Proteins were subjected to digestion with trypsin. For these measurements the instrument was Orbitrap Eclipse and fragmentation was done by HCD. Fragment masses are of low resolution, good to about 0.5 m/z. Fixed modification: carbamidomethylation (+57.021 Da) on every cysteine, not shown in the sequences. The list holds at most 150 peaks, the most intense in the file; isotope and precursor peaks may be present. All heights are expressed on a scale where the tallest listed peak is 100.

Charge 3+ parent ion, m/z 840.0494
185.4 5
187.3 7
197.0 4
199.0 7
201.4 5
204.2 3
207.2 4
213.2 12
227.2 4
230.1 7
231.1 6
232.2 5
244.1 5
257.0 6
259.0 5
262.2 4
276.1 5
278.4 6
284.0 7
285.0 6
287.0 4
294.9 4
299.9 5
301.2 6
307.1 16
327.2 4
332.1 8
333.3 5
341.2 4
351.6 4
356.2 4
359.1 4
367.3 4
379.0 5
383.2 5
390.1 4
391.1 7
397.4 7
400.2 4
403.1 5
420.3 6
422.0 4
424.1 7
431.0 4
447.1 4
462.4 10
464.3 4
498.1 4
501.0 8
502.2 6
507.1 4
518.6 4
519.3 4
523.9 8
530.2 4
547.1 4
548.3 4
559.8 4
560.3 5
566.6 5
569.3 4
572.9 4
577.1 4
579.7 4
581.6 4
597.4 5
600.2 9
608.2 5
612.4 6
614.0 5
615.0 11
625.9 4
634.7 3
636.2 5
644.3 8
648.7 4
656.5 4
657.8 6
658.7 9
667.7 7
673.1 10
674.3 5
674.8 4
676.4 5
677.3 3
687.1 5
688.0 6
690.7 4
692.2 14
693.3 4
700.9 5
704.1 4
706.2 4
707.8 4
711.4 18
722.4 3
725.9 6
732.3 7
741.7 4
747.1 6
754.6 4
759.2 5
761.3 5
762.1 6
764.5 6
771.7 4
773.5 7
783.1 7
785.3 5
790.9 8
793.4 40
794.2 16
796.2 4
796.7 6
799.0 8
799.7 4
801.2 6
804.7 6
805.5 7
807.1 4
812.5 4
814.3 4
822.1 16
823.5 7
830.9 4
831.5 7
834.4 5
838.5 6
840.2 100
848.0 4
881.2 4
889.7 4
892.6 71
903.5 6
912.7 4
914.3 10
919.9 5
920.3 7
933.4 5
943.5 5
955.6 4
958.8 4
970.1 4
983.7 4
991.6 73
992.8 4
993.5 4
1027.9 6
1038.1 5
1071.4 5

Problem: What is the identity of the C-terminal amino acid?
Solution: Lysine, written K.

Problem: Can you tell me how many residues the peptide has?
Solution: 23 residues.

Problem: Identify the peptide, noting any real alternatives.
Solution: VLSPVTNEDEDDNVVVTDDADEK, 99%

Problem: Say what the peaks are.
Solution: 213.2 (b2) | 276.1 (y2) | 391.1 (y3) | 462.4 (y4) | 597.4 (b6) | 600.2 (b11 2+) | 657.8 (b12 2+) | 692.2 (y6) | 693.3 (y6 isotope) | 711.4 (b7) | 793.4 (y7) | 794.2 (y7 isotope) | 823.5 (b8-NH3) | 892.6 (y8) | 914.3 (b17 2+) | 955.6 (b9) | 991.6 (y9) | 992.8 (y9 isotope)

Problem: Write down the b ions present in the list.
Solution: b2, b6, b7, b9, b11, b12 and b17.